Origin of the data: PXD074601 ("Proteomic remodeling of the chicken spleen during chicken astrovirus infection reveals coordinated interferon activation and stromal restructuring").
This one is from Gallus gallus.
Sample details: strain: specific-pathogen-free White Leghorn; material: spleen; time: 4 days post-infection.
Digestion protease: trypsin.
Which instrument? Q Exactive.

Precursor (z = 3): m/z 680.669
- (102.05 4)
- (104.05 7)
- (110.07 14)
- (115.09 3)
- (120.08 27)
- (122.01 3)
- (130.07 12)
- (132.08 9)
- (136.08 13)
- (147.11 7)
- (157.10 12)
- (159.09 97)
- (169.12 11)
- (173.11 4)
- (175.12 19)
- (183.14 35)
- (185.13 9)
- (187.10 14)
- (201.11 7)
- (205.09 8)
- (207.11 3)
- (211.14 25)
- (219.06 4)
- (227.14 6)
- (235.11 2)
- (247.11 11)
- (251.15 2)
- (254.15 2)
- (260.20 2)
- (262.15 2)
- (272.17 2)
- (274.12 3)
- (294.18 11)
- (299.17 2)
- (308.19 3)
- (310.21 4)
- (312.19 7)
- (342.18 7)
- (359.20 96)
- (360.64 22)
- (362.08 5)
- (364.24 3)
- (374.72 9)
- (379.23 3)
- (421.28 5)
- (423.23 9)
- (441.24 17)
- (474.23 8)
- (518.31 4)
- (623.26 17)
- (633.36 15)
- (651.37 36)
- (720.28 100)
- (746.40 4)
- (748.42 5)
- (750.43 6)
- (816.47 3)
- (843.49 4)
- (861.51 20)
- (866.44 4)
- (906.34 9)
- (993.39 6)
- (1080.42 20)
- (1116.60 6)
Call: PLPLTEPLVSSWPC[Methylthio]DPSR
Posterior probability: 99%
Matched intensity: 64%
Bond coverage: 14 of 17
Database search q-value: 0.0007
From protein: phosphoenolpyruvate carboxykinase (GTP) (PCK2, A0A8V0XKI3)
Measured neutral mass: 2038.985 Da
Residues the ladder does not order: P1-L2, T5-E6, P13-C14
Ions assigned: 159.09 immonium W, 175.12 y1, 211.14 b2, 262.15 y2, 274.12 int SW, 294.18 int PLT-H2O, 308.19 b3, 310.21 int PLV, 312.19 int PLT, 342.18 y3-NH3, 359.20 y3, 360.64 y6++, 421.28 b4, 441.24 int PLTE, 474.23 y4, 633.36 b6-H2O, 651.37 b6, 720.28 y6, 748.42 b7, 843.49 b8-H2O, 861.51 b8, 906.34 y7, 993.39 y8, 1080.42 y9